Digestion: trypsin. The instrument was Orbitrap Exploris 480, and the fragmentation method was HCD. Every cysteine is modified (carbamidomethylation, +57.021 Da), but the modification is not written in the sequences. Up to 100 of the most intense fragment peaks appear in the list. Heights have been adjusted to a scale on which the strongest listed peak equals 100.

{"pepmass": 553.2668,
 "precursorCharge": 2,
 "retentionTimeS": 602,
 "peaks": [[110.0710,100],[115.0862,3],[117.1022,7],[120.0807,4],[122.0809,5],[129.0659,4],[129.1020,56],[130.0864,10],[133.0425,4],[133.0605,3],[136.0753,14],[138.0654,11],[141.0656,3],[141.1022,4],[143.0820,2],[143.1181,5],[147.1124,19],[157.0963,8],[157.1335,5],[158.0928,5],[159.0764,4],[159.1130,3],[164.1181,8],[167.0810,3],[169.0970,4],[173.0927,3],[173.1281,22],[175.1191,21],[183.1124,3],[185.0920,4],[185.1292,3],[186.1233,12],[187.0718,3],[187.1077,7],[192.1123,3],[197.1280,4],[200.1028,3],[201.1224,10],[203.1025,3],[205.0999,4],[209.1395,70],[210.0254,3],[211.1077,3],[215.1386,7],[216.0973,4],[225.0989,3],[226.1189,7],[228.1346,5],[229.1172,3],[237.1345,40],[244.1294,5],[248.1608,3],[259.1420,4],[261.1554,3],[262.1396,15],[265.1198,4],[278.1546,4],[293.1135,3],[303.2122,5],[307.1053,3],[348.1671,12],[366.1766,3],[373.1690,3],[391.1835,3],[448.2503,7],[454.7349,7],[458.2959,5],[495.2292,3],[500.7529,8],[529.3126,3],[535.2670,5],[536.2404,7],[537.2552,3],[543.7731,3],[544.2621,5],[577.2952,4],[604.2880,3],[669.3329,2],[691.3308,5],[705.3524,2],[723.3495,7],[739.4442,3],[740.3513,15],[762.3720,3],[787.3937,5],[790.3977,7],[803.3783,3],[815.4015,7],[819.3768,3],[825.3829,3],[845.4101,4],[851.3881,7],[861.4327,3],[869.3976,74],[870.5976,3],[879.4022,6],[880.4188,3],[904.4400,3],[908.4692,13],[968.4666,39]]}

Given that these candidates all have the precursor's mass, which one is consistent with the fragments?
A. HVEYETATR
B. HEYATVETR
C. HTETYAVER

The answer is A. A count of matched b and y ions gives 8 for A, 2 for B and 2 for C.

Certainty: 0.99
Labelled peaks:
mz,ion
175.1191,y1 +R
448.2503,y4 +TAT
577.2952,y5 +E
740.3513,y6 +Y
869.3976,y7 +E
968.4666,y8 +V
237.1345,b2 +HV
366.1766,b3 +E
158.0928,y1-NH3
259.1420,y2-NH3
851.3881,y7-H2O
348.1671,b3-H2O
209.1395,a2
544.2621,precursor-H2O²⁺
173.0927,int TA
201.1224,int VE-CO
211.1077,int VE-H2O
229.1172,int VE
265.1198,int EY-CO
293.1135,int EY
110.0710,immonium H
136.0753,immonium Y